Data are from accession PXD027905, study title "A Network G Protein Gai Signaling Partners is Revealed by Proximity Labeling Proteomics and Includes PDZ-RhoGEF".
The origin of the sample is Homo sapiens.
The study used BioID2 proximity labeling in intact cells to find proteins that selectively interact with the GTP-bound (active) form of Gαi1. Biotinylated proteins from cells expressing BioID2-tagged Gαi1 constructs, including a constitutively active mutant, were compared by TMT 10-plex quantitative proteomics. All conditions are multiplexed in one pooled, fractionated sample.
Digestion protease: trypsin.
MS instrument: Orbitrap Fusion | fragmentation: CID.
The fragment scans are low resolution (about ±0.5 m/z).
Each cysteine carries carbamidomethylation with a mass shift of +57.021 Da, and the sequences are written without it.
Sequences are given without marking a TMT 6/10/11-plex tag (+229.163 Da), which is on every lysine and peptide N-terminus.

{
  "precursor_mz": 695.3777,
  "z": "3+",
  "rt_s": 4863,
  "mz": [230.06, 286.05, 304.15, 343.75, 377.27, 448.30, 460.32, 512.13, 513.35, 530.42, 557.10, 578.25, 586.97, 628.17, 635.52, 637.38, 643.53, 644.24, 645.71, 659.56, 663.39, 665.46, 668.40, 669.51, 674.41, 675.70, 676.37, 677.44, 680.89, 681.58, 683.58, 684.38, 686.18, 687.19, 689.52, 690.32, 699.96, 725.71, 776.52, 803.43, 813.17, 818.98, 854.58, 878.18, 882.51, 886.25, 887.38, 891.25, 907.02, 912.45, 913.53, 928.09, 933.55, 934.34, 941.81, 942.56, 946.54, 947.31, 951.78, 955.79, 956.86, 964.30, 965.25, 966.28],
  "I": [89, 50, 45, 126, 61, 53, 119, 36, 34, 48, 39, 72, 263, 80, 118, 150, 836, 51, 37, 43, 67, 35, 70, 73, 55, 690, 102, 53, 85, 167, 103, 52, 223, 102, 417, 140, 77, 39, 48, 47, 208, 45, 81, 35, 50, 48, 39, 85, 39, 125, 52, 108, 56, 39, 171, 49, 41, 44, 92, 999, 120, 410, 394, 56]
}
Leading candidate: FAFSTEKEPERER (confidence 99%)
Modified residues: only the fixed ones
Chemical formula: C87[13C]8H148N22[15N]2O28
Calculated mass: 2083.1104 Da
Precursor mass error: +0.4 ppm
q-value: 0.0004
Source protein: Protein AHNAK2 (AHNAK2, Q8IVF2)
Organism: Homo sapiens
Neutral mass: 2083.111 Da
Residues the ladder does not order: F3-E6, P9-E10
Annotated peaks:
y2 +ER: 304.15
y3 +R: 460.32
y5 +PE: 686.18
y5++: 343.75
y7++ +KE: 586.97
y11++: 818.98
y12++ +A: 854.58
b1 +F: 377.27
b2 +A: 448.30
b6: 912.45
b7++ +K: 635.52
b8++ +E: 699.96
b10++ +PE: 813.17
b11++ +R: 891.25
b12++ +E: 955.79
b12+++: 637.38
y5-H2O: 668.40
prec-H2O+++: 689.52
y5 M+1: 687.19
b6 M+1: 913.53